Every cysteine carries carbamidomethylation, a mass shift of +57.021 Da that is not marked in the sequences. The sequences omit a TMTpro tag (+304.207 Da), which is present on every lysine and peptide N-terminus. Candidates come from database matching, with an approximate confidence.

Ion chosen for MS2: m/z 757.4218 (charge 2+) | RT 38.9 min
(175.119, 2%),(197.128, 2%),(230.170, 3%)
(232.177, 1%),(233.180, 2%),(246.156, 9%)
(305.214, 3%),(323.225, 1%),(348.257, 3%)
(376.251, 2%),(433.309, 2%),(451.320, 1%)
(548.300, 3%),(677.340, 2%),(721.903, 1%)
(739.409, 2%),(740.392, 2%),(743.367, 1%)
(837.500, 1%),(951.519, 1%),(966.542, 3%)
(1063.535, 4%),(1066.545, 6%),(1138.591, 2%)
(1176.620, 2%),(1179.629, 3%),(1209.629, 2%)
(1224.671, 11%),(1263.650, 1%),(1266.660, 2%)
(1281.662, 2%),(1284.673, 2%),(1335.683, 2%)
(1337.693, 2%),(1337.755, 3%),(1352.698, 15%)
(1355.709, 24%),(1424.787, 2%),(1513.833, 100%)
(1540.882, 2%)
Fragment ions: 837.500 is y5+ | 966.542 is y6+ | 1138.591 is y8+ | 376.251 is b1+ | 548.300 is b3+ | 677.340 is b4+ | 1224.671 is b6+ | 1337.755 is b7+ | 1424.787 is b8+ | 348.257 is a1+ | 1513.833 is precursor+ | 305.214 is cleaved tag
Peptide candidates:
1) AGN[+0.9840]EKDISA	very likely
Modified residues: deamidation on N3
Mass error: +0.6 ppm
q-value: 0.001
Protein: Hsp90 co-chaperone Cdc37 (Cdc37, Q63692)
Taxon: Rattus norvegicus
Observed mass: 1512.829 Da
Order not fixed by the main ion series: G2-N3, K5-D6

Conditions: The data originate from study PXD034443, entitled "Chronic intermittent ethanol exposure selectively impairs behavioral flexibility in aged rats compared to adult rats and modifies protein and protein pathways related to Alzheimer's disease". Sample source (organism): Rattus norvegicus. Conditions of this sample: material: hippocampus; time: aged (70 weeks old at start); tmt mix: ethanol gavage and water gavage rats; fraction: 15. Protease: trypsin. Instrument of acquisition: Q Exactive HF.